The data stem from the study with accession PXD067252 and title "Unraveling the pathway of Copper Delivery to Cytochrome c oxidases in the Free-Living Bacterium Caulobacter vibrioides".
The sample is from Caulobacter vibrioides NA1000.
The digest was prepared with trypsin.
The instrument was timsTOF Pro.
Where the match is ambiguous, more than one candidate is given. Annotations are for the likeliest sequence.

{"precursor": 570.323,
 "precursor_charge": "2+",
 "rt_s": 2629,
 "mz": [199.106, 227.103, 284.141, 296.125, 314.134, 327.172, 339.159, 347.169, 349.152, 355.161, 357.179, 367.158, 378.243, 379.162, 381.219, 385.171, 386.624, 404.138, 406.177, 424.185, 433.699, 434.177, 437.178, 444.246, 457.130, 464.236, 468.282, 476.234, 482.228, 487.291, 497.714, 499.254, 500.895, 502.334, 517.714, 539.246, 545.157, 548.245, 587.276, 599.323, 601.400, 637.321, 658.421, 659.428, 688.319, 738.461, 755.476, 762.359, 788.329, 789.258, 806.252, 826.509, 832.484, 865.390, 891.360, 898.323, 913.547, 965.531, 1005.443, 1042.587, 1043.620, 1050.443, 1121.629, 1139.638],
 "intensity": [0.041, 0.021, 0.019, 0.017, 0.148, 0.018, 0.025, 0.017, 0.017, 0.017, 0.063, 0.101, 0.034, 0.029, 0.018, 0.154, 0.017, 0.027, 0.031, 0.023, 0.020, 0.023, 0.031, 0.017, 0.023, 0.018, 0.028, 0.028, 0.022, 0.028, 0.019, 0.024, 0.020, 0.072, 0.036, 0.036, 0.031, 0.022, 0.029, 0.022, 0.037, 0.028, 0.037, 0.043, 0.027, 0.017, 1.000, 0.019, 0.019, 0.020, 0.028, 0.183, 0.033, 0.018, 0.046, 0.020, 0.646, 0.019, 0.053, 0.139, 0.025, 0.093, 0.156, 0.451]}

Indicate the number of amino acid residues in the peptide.
It has 11 residues.

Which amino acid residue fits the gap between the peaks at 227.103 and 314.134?
The residue matching the gap of 87.031 is serine (S), residue mass 87.032.

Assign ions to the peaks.
- a(2), 199.106
- b(2), 227.103
- b(3)-18, 296.125
- b(3), 314.134
- a(4), 357.179
- b(4)-18, 367.158
- y(7)(2+), 378.243
- b(4), 385.171
- int(PGVTL), 468.282
- b(5), 482.228
- y(4), 502.334
- b(6), 539.246
- y(5), 601.400
- y(6), 658.421
- y(7), 755.476
- y(8), 826.509
- y(9), 913.547
- b(10), 965.531
- y(10), 1042.587
- parent, 1139.638

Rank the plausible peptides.
PESAPGVTLIR
Estimated confidence: 99%

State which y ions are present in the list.
y4, y5, y6, y7, y8, y9 and y10.